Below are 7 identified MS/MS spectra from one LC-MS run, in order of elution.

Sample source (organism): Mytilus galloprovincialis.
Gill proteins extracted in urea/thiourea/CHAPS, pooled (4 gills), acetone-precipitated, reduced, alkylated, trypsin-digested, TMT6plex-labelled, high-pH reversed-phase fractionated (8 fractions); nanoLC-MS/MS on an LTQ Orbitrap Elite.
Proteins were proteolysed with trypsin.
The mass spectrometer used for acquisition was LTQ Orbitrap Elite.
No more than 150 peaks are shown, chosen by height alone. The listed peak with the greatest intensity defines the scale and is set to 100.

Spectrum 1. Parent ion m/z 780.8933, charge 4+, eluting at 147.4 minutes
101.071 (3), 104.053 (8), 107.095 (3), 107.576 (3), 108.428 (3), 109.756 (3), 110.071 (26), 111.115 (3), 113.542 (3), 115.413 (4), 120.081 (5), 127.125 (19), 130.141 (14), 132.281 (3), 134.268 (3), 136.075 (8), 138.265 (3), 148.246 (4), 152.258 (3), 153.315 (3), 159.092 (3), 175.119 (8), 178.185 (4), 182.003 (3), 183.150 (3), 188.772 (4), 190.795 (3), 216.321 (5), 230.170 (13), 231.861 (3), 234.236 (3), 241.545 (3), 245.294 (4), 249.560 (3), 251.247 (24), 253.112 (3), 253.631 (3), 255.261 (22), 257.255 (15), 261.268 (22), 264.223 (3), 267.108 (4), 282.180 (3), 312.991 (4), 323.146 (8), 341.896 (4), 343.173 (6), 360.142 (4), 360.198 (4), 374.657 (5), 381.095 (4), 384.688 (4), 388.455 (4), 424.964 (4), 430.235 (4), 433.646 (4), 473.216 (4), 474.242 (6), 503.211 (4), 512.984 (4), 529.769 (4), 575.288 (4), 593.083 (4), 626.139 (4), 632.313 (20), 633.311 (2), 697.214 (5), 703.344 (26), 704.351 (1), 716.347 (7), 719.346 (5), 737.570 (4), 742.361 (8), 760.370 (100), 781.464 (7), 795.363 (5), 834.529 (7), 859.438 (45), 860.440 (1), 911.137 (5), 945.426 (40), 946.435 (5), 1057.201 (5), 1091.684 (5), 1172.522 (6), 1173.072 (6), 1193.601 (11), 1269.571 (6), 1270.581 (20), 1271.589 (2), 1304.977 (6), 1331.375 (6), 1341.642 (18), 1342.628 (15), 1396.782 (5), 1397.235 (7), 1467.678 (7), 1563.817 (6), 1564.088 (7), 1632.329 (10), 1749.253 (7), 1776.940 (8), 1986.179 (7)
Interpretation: [TMT6plex]-FSHDNDPEVAHNAILAMGLVGAGTNNAR
Match confidence: 90%
Calculated mass: 3119.5410 Da; Intensity explained: 50%; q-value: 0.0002; Neutral mass: 3119.544 Da; Stretches of unproven order: F1-D4, N5-D6, P7-V9, H11-L19, N26-A27
Annotation:
mz,ion
104.053,imm(M)
110.071,imm(H)
120.081,imm(F)
127.125,reporter
130.141,reporter
175.119,y1
230.170,cleaved tag
323.146,internal-AHN
343.173,y3-17
360.198,y3
473.216,b6^2+
474.242,y4
575.288,y5
632.313,y6
633.311,y6 iso1
703.344,y7
704.351,y7 iso1
716.347,b4
742.361,y8-18
760.370,y8
859.438,y9
860.440,y9 iso1
945.426,b6
946.435,b6 iso1
1270.581,b9
1271.589,b9 iso1
1341.642,b10

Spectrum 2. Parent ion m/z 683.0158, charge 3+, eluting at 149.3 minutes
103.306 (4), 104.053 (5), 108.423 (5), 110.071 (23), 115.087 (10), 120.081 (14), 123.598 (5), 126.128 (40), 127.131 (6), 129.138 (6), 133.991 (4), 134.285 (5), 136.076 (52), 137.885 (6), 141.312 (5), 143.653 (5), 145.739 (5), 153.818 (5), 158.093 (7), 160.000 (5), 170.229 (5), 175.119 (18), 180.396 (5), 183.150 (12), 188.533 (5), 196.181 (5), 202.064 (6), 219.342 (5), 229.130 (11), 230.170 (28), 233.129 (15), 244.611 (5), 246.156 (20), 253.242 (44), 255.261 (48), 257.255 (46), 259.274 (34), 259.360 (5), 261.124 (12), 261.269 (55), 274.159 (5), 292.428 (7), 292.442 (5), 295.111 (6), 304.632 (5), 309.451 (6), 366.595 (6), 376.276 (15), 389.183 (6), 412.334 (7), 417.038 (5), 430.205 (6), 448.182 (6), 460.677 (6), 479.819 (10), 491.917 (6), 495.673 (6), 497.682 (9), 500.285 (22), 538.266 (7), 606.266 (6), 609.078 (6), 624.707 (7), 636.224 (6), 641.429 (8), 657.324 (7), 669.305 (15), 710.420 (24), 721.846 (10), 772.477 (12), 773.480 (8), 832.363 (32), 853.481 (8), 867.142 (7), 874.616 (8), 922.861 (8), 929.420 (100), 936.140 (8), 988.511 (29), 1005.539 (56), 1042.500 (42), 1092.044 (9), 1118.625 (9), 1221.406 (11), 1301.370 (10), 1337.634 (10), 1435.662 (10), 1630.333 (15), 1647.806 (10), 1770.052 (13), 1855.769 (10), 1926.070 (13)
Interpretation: [TMT6plex]-MRPLYDIPYMYEAR
Match confidence: 99%
Calculated mass: 2046.0270 Da; Intensity explained: 42%; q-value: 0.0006; Neutral mass: 2046.026 Da; Stretches of unproven order: M1-D6, Y11-E12
Annotation:
mz,ion
104.053,imm(M)
126.128,reporter
127.131,reporter
129.138,reporter
136.076,imm(Y)
158.093,y1-17
175.119,y1
229.130,y2-17
230.170,cleaved tag
246.156,y2
261.124,y4-17^2+
500.285,b2-17
538.266,y4
669.305,y5
710.420,b4-17
832.363,y6
929.420,y7
988.511,b6-17
1005.539,b6
1042.500,y8
1118.625,b7

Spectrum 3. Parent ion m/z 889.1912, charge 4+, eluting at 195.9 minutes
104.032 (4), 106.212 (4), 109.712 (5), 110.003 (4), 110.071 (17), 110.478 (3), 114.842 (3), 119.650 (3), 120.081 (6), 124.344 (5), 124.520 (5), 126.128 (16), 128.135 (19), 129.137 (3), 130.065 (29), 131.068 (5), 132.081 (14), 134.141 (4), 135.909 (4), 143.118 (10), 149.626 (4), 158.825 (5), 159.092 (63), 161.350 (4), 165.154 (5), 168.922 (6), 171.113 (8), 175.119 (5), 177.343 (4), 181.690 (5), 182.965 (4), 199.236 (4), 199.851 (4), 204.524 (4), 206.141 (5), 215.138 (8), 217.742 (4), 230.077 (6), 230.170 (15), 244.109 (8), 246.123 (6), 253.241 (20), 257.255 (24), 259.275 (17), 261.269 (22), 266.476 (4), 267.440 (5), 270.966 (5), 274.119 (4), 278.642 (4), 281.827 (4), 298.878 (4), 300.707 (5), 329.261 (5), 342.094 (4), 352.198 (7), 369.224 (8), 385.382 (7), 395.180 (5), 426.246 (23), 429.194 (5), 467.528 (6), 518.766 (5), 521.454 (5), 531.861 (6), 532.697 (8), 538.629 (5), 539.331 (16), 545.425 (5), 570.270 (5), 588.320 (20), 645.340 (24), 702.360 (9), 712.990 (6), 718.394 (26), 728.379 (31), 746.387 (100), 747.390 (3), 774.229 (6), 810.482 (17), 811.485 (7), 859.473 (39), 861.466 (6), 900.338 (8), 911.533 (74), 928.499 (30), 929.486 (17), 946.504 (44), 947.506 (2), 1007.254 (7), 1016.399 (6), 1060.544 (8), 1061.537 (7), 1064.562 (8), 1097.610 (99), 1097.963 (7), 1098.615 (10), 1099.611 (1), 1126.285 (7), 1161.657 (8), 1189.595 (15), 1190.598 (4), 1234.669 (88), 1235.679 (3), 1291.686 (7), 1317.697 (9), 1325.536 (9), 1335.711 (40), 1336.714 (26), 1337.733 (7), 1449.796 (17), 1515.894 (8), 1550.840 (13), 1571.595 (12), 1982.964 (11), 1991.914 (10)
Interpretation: [TMT6plex]-GVSDGTISWGLENDDDNTLTHWTGTIIGPPR
Match confidence: 99%
Calculated mass: 3552.7324 Da; Intensity explained: 64%; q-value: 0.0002; Neutral mass: 3552.736 Da; Stretches of unproven order: G1-D4, W9-G10, L11-L19, G24-I26
Annotation:
mz,ion
110.071,imm(H)
126.128,reporter
128.135,reporter
129.137,reporter
143.118,internal-GL-28
159.092,imm(W)
171.113,internal-GL
175.119,y1
215.138,internal-TI
230.077,internal-ND
230.170,cleaved tag
244.109,internal-WG
246.123,internal-SW-28
274.119,internal-SW
352.198,y3-17
369.224,y3
426.246,y4
539.331,y5
588.320,b4
645.340,b5
718.394,a6
728.379,b6-18
746.387,b6
747.390,b6 iso1
810.482,y8
811.485,y8 iso1
859.473,b7
911.533,y9
928.499,b8-18
946.504,b8
947.506,b8 iso1
1097.610,y10
1098.615,y10 iso1
1099.611,y10 iso2
1189.595,b10
1190.598,b10 iso1
1234.669,y11
1235.679,y11 iso1
1317.697,y12-18
1335.711,y12
1336.714,y12 iso1

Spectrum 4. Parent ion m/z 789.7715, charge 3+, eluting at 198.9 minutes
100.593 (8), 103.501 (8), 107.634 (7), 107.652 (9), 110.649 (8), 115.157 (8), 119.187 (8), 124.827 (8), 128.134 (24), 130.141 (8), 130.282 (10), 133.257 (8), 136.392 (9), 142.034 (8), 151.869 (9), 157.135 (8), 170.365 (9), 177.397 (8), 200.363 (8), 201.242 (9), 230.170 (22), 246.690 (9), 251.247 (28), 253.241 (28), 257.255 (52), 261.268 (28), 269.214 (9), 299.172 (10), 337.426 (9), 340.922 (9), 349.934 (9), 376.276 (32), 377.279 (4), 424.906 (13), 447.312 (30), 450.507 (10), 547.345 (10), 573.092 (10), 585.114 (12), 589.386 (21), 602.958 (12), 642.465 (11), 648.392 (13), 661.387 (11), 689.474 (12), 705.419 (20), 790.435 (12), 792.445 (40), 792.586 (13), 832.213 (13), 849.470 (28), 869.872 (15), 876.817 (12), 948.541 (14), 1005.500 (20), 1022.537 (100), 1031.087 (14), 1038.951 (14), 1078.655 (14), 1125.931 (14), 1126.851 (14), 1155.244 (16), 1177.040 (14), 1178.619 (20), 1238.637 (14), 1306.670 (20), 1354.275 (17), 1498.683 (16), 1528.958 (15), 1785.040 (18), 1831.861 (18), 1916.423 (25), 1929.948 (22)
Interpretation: [TMT6plex]-VAFTGSTEVGQLVMEAAAK[TMT6plex]
Match confidence: 99%
Calculated mass: 2366.2921 Da; Intensity explained: 36%; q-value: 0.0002; Neutral mass: 2366.293 Da; Stretches of unproven order: V1-F3, T7-E8, V9-G10, M14-E15
Annotation:
mz,ion
128.134,reporter
130.141,reporter
230.170,cleaved tag
299.172,internal-GQL
376.276,y1
377.279,y1 iso1
447.312,y2
547.345,b3
589.386,y4
648.392,b4
705.419,b5
792.445,b6
849.470,y6
948.541,y7
1022.537,b8
1178.619,b10
1306.670,b11

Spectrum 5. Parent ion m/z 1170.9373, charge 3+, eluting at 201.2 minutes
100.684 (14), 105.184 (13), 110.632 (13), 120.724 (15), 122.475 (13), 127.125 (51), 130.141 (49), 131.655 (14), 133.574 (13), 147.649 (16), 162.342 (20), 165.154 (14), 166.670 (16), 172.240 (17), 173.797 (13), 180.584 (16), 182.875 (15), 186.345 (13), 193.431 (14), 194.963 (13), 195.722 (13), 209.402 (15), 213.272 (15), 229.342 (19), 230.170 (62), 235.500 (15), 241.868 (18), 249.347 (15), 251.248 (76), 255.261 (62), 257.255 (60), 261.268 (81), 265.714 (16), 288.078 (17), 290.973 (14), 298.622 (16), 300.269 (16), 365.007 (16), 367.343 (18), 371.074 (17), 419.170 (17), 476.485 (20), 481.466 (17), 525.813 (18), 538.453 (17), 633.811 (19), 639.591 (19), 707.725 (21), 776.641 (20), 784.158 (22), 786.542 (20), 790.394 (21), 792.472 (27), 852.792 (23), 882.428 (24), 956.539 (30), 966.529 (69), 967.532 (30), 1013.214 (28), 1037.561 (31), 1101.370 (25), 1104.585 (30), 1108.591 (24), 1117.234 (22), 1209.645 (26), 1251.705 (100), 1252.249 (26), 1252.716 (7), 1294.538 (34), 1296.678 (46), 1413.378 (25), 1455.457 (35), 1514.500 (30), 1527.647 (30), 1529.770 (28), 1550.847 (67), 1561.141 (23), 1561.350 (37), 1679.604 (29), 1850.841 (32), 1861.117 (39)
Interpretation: [TMT6plex]-EK[TMT6plex]LC[Carbamidomethyl]YVALDFEQEMSTAASSSSLEK[TMT6plex]
Match confidence: 90%
Calculated mass: 3509.7878 Da; Intensity explained: 27%; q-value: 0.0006; Neutral mass: 3509.790 Da; Stretches of unproven order: E1-V6, A7-D9, F10-M14, S21-K25
Annotation:
mz,ion
127.125,reporter
130.141,reporter
230.170,cleaved tag
792.472,y5
966.529,y7
967.532,y7 iso1
1037.561,y8
1108.591,y9
1209.645,y10
1251.705,b6
1252.716,b6 iso1
1296.678,y11
1550.847,b9

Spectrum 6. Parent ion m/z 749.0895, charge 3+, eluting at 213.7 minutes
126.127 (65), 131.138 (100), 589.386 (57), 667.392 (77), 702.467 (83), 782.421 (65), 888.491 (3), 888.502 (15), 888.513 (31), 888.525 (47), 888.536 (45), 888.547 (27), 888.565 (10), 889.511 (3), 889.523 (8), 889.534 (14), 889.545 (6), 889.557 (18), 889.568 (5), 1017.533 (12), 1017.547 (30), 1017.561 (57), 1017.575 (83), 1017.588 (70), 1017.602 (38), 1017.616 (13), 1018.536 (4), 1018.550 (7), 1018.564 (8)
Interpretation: [TMT6plex]-VFLLGEEVALYDGAYK[TMT6plex]
Match confidence: 90%
Calculated mass: 2244.2448 Da; Intensity explained: 56%; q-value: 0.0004; Neutral mass: 2244.247 Da; Stretches of unproven order: V1-L3, G5-E6, V8-Y11, G13-K16
Annotation:
mz,ion
126.127,reporter
131.138,reporter
589.386,b3
667.392,y4
702.467,b4
782.421,y5
888.536,b6
1017.588,b7

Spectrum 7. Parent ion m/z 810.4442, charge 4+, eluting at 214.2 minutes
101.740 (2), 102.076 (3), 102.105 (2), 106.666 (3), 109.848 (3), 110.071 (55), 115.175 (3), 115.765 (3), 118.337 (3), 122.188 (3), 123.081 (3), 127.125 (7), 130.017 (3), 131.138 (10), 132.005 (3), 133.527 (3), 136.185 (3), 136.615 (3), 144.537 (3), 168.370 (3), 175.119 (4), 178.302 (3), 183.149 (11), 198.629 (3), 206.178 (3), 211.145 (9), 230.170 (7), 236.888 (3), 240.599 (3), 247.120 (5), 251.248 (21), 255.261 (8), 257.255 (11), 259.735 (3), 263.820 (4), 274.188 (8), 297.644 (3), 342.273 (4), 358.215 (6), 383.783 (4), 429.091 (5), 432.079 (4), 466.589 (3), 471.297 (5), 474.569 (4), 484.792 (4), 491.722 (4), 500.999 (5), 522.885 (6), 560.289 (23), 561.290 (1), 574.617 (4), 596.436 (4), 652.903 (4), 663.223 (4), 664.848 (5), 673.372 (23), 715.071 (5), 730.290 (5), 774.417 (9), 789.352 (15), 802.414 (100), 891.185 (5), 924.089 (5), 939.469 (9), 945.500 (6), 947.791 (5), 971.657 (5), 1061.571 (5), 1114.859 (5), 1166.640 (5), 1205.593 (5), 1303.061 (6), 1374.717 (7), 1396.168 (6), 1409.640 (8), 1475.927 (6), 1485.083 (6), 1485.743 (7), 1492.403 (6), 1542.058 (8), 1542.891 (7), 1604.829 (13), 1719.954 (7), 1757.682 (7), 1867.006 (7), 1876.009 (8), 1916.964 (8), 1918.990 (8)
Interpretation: [TMT6plex]-DNTIEHLLPLFLTQLK[TMT6plex]DEC[Carbamidomethyl]PEVR
Match confidence: 90%
Calculated mass: 3237.7473 Da; Intensity explained: 49%; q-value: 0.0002; Neutral mass: 3237.748 Da; Stretches of unproven order: D1-T3, L7-Q14, L15-D17, E18-E21
Annotation:
mz,ion
110.071,imm(H)
127.125,reporter
131.138,reporter
175.119,y1
183.149,internal-LP-28
211.145,internal-LP
230.170,cleaved tag
274.188,y2
358.215,internal-PLF
471.297,internal-LPLF
560.289,b3
561.290,b3 iso1
673.372,b4
774.417,a5
789.352,y6
802.414,b5
939.469,b6
1374.717,y9
1485.743,y10-17
1719.954,b13-17